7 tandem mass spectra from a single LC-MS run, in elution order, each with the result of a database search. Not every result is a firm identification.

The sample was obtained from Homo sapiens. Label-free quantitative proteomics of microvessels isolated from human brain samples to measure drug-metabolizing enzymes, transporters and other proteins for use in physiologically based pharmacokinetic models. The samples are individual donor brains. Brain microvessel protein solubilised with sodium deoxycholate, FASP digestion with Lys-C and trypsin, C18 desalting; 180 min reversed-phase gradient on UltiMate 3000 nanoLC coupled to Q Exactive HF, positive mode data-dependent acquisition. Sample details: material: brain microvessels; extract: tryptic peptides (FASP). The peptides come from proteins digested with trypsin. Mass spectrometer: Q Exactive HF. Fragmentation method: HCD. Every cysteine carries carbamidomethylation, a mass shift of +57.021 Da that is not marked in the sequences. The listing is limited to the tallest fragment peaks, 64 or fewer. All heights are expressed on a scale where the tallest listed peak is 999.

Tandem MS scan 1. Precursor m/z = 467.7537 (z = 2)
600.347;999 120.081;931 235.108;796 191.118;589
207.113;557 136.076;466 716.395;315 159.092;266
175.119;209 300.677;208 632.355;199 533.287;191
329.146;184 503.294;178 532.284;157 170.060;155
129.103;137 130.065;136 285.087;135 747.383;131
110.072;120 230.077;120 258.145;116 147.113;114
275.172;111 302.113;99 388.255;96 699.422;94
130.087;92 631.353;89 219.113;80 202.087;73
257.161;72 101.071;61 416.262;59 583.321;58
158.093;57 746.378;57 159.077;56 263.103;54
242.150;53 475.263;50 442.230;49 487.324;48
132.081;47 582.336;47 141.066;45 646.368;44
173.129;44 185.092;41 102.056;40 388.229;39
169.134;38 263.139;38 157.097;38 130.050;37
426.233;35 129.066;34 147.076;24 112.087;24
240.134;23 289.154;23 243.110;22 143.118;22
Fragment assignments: y(1) = 147.113, y(2) = 275.172, y(3) = 388.255, y(4) = 487.324, y(6) = 716.395, b(2) = 219.113, y(1)-H2O = 129.103, y(1)-NH3 = 130.087, y(2)-H2O = 257.161, y(2)-NH3 = 258.145, a(2) = 191.118, int(DNV) = 329.146, int(DNVL) = 442.230, imm(Q) = 101.071, imm(F) = 120.081
Peptide call: AFDNVLQK
Chance of being right: 80%
Neutral mass: 933.493 Da

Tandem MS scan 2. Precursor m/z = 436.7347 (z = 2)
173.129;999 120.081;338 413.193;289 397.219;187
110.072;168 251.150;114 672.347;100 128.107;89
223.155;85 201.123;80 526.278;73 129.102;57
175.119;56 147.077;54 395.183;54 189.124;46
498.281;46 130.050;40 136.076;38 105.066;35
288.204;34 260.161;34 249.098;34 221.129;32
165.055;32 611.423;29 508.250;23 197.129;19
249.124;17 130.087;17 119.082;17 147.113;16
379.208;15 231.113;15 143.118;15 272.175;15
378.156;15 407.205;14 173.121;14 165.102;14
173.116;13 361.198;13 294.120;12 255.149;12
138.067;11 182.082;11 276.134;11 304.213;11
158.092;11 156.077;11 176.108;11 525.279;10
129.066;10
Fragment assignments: y(1) = 147.077, y(2) = 260.161, y(3) = 397.219, y(4) = 525.279, y(5) = 672.347, b(2) = 201.123, y(1)-H2O = 129.066, y(1)-NH3 = 130.050, y(3)-H2O = 379.208, y(4)-NH3 = 508.250, a(2) = 173.129, int(HI-CO) = 223.155, int(HI) = 251.150, int(FQ) = 276.134, int(FQH) = 413.193, int(IFQH) = 526.278, imm(H) = 110.072, imm(F) = 120.081
Peptide call: SIFQHIQ
Chance of being right: 98%
Mass error: -0.4 ppm; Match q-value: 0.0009; Neutral mass: 871.455 Da; Order not shown by the fragments: S1-I2

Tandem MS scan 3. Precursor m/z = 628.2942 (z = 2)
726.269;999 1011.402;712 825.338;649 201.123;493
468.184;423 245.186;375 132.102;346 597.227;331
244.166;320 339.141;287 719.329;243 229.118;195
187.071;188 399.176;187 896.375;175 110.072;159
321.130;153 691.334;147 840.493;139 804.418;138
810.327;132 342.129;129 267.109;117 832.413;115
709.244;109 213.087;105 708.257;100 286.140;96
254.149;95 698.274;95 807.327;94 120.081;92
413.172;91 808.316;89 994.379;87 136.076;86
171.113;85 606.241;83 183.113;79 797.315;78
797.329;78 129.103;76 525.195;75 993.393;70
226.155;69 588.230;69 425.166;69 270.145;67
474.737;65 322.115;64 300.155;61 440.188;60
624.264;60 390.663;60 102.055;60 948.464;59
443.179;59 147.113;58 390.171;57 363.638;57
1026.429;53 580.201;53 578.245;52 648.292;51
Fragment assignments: y(1) = 132.102, y(2) = 245.186, b(3) = 339.141, b(4) = 468.184, b(5) = 597.227, b(6) = 726.269, b(6) 2+ = 363.638, b(7) = 825.338, b(7) 2+ = 413.172, b(8) = 896.375, b(9) = 1011.402, b(3)-H2O = 321.130, b(3)-NH3 = 322.115, b(5)-NH3 = 580.201, b(6)-H2O = 708.257, b(6)-NH3 = 709.244, b(7)-H2O = 807.327, b(7)-NH3 = 808.316, b(9)-H2O = 993.393, b(9)-NH3 = 994.379, a(4) = 440.188, a(6) = 698.274, int(VA) = 171.113, int(AD) = 187.071, int(EV-CO) = 201.123, int(EV) = 229.118, int(HE) = 267.109, int(VAD) = 286.140, int(EVA) = 300.155, int(HEEE) = 525.195, imm(E) = 102.055, imm(H) = 110.072
Peptide call: SNHEEEVADLL
Chance of being right: 99%
Mass error: +0.8 ppm; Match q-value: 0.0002; Neutral mass: 1254.574 Da; Order not shown by the fragments: S1-H3

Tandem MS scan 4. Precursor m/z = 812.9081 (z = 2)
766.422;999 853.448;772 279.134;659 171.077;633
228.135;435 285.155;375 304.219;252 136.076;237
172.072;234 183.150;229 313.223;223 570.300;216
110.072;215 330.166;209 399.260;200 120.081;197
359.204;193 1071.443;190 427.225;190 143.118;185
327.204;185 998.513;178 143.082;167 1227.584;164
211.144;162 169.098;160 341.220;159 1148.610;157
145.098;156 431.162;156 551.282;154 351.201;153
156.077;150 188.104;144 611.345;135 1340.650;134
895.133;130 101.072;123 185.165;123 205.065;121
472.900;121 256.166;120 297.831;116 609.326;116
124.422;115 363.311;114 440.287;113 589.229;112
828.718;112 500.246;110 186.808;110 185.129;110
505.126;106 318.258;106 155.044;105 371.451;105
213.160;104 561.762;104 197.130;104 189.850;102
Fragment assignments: y(3) = 359.204, y(7) = 766.422, y(9) = 998.513, y(11) = 1227.584, y(12) = 1340.650, b(2) = 172.072, b(3) = 285.155, b(2)-NH3 = 155.044
Peptide call: GNLLNDMTPPVNPSR
Chance of being right: 85%
Mass error: -1.4 ppm; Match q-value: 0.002; Neutral mass: 1623.802 Da; Order not shown by the fragments: G1-N2, N5-D6, M7-T8, P9-N12, P13-R15

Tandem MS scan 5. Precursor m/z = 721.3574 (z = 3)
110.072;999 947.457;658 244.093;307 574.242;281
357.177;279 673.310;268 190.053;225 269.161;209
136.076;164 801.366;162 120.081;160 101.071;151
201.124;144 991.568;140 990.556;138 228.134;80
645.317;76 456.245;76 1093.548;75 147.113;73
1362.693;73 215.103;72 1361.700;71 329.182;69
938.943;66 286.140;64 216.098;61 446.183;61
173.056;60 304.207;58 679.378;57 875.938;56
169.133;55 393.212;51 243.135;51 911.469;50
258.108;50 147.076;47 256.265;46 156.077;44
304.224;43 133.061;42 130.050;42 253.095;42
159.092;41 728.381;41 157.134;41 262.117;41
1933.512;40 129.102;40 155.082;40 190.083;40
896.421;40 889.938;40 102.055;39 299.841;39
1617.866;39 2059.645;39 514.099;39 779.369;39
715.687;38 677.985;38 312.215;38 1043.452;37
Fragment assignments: y(2) = 269.161, y(11) = 1361.700, b(3) = 446.183, b(4) = 574.242, b(5) = 673.310, b(6) = 801.366, b(14) 2+ = 889.938, b(15) 2+ = 947.457, b(15)-NH3 2+ = 938.943, a(5) = 645.317, parent-NH3 3+ = 715.687, int(PG) = 155.082, int(QV) = 228.134, int(DH) = 253.095, int(EQ) = 258.108, int(EQV) = 357.177, imm(Q) = 101.071, imm(E) = 102.055, imm(H) = 110.072, imm(F) = 120.081, imm(Y) = 136.076, y(11) 13C = 1362.693
Peptide call: RCEQVQPGYFRPFLDHL
Chance of being right: 85%
Mass error: -1.1 ppm; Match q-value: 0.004; Neutral mass: 2161.050 Da; Order not shown by the fragments: R1-E3, P7-L14, H16-L17

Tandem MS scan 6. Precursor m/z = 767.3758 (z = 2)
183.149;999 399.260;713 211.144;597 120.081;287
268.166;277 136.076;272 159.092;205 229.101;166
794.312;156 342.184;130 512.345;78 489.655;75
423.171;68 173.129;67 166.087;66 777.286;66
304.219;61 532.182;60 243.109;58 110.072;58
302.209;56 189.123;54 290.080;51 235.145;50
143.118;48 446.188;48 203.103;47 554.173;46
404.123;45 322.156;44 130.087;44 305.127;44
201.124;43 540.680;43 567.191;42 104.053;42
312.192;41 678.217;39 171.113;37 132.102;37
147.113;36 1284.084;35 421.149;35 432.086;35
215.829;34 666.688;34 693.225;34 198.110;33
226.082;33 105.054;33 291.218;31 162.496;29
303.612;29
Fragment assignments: y(1) = 132.102, y(2) = 189.123, y(3) = 302.209, y(4) = 399.260, y(5) = 512.345, b(3) = 423.171, b(6) = 794.312, y(2)-H2O = 171.113, b(6)-NH3 = 777.286, a(2) = 235.145, int(PIG) = 268.166, int(PML) = 342.184, int(CEN) = 404.123, int(CENQ) = 532.182, int(YCEN) = 567.191, imm(M) = 104.053, imm(Y) = 136.076
Peptide call: VYCENQPMLPIGL
Chance of being right: 99%
Mass error: +0.2 ppm; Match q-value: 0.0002; Neutral mass: 1532.737 Da; Order not shown by the fragments: V1-C3, E4-Q6, P7-M8

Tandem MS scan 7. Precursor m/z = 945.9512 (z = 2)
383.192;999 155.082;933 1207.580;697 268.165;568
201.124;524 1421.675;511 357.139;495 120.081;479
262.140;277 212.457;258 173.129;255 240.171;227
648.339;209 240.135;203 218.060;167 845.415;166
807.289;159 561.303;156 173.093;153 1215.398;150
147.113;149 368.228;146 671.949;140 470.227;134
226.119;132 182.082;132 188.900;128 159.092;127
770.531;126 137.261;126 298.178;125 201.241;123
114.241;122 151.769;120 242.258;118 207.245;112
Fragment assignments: y(1) = 147.113, y(2) = 262.140, y(4) = 561.303, y(5) = 648.339, y(10) = 1207.580, y(12) = 1421.675, b(4) = 357.139, b(5) = 470.227, int(PGI) = 268.165, int(PGID) = 383.192, imm(W) = 159.092
Peptide call: DSPGIDVTTELDSWIDK
Chance of being right: 90%
Mass error: -0.8 ppm; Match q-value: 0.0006; Neutral mass: 1889.888 Da; Order not shown by the fragments: D1-G4, D6-V7, T8-D12, W14-I15